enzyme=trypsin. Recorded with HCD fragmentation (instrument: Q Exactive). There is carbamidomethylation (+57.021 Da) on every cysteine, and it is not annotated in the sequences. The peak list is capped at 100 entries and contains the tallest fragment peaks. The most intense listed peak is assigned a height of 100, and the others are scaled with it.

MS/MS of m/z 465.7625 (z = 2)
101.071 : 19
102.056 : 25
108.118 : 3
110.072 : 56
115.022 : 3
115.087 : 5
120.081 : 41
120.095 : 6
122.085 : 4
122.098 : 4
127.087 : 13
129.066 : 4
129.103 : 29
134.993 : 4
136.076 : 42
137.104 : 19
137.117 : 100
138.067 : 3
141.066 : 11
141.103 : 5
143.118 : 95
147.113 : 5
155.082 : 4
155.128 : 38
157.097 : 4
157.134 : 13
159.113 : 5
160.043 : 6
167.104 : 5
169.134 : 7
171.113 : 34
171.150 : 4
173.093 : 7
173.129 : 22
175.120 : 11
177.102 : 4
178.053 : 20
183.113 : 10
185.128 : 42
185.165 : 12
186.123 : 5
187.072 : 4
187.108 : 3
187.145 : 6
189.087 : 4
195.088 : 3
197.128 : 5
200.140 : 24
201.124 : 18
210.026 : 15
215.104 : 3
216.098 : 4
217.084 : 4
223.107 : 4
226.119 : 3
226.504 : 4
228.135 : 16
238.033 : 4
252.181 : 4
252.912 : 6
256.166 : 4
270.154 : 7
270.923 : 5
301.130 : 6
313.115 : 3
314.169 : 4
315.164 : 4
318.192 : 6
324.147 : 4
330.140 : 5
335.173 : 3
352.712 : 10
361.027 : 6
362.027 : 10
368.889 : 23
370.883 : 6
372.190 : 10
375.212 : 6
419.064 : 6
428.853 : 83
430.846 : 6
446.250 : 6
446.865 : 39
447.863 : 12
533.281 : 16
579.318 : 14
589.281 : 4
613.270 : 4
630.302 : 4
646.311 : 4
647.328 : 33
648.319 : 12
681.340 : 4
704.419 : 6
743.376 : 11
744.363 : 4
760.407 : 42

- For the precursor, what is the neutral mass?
  That works out to 929.510 Da: (m/z − 1.00728) × 2.

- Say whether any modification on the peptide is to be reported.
  Modified: yes (a heavy SILAC label on K9).

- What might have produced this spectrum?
  AVINSAGYK[+8.0142]
ID confidence: 0.99

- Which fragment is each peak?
  imm(Y) 136.076
y1-H2O 137.117
a2 143.118
y1 155.128
b2 171.113
SAG internal 216.098
y6-H2O^2+ 315.164
y2 318.192
NSAG internal 330.140
y7-NH3^2+ 372.190
y3 375.212
y4 446.250
y5 533.281
y6-NH3 630.302
y6 647.328
y7-NH3 743.376
y7 760.407

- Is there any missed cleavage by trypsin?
  No missed sites.